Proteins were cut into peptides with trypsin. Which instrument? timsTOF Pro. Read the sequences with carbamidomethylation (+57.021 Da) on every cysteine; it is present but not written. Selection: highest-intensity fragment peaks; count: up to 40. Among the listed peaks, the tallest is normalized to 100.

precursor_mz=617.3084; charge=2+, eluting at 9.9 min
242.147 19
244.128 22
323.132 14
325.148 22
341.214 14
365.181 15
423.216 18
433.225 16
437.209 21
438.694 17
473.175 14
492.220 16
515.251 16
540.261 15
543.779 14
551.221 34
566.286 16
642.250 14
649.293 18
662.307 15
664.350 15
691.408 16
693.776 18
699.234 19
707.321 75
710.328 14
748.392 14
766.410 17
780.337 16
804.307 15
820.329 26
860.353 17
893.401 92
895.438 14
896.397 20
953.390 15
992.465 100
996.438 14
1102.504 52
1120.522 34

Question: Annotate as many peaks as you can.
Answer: 707.32 [y5] | 893.40 [y6] | 992.47 [y7] | 1120.52 [y8] | 242.15 [b2] | 341.21 [b3] | 664.35 [b5] | 423.22 [y3-H2O] | 438.69 [y6-NH3²⁺] | 1102.50 [y8-H2O]

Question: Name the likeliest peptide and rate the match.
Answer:
#1 IQVWHEEHR - almost certain